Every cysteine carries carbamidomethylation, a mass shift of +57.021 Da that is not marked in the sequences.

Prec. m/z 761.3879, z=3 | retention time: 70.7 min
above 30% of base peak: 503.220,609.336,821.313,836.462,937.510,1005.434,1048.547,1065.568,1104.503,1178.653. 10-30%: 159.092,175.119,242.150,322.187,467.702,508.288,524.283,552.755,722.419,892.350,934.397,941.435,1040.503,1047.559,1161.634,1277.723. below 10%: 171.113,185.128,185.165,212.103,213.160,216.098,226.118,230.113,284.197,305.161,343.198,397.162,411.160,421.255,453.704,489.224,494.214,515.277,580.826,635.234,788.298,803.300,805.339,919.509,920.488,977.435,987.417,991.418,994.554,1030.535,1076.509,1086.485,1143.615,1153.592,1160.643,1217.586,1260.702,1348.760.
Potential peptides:
#1 M[Oxidation]KDEDWLAVIQTNLTSVFR: confident, 99%
Precursor mass error: +0.3 ppm | Matched intensity: 93% | From protein: 3-oxoacyl-[acyl-carrier-protein] reductase (fabG, Q0K8M1) | Protein's organism: Cupriavidus necator | Precursor neutral mass: 2281.142 Da
Annotated peaks:
immonium W	159.092
int AV	171.113
y1+	175.119
int LA	185.128
int VI-CO	185.165
int QT-H2O	212.103
int VI	213.160
int TN	216.098
int QT	230.113
int IQ	242.150
int LAV	284.197
y2-NH3+	305.161
y2+	322.187
int IQT	343.198
b6++	411.160
y3+	421.255
b7++	467.702
b8-H2O++	494.214
b8++	503.220
y4+	508.288
y9-H2O++	524.283
b9++	552.755
y10-H2O++	580.826
y5+	609.336
b5+	635.234
y6+	722.419
b6-H2O+	803.300
b6+	821.313
y7+	836.462
y8-NH3+	920.488
b7+	934.397
y8+	937.510
b8-CH4SO+	941.435
a8+	977.435
b8-H2O+	987.417
b8+	1005.434
b9-CH4SO+	1040.503
y9-H2O+	1047.559
y9-NH3+	1048.547
y9+	1065.568
a9+	1076.509
b9-H2O+	1086.485
b9+	1104.503
b10-CH4SO+	1153.592
y10-H2O+	1160.643
y10-NH3+	1161.634
y10+	1178.653
b10+	1217.586
y11-NH3+	1260.702
y11+	1277.723
y12+	1348.760

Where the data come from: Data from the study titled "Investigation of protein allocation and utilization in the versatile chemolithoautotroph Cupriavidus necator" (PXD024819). The origin of the sample is Cupriavidus necator H16. Sample conditions: strain: H16 (DSM 428); genome: GCA_000009285.2; material: whole cells; setting: chemostat steady state; medium: minimal medium, ammonium limitation (fructose carbon source); dilution rate: 0.20 per hour. enzyme=trypsin. Instrument and fragmentation method: Q Exactive HF, HCD.